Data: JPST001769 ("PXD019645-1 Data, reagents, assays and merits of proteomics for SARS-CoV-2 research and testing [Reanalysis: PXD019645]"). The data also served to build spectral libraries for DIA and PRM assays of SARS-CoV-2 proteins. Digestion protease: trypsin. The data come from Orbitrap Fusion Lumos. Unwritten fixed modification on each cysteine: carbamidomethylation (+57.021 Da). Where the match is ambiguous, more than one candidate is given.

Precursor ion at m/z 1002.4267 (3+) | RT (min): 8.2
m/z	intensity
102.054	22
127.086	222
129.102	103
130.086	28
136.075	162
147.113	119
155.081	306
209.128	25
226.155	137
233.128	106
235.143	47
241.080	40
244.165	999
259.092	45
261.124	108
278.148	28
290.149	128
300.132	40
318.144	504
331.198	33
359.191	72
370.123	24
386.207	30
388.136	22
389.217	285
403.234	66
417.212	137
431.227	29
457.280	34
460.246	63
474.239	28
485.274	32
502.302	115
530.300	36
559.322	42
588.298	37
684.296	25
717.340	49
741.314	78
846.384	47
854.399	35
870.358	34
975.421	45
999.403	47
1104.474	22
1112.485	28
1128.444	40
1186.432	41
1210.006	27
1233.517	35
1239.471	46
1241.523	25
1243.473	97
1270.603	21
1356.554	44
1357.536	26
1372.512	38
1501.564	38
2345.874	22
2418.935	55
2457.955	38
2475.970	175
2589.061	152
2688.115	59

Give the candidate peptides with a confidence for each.
1) GPYVLGPADREDEEEDEEEEEQTDPK, high, 99%

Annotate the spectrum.
102.054 is imm(E); 127.086 is a2; 129.102 is y1-H2O; 130.086 is y1-NH3; 136.075 is imm(Y); 147.113 is y1; 155.081 is b2; 226.155 is y2-H2O; 233.128 is int. PY-CO; 241.080 is int. EE-H2O; 244.165 is y2; 259.092 is int. EE; 261.124 is int. PY; 290.149 is a3; 300.132 is b3-H2O; 318.144 is b3; 359.191 is y3; 370.123 is int. EEE-H2O; 388.136 is int. EEE; 389.217 is a4; 417.212 is b4; 502.302 is a5; 530.300 is b5; 588.298 is y5; 684.296 is int. PADRED; 717.340 is y6; 846.384 is y7; 975.421 is y8; 1104.474 is y9; 1233.517 is y10; 1270.603 is b12; 2418.935 is y20; 2457.955 is y21-H2O; 2475.970 is y21; 2589.061 is y22; 2688.115 is y23

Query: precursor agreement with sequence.
theoretical_mz=1002.4267; error=0.0 ppm.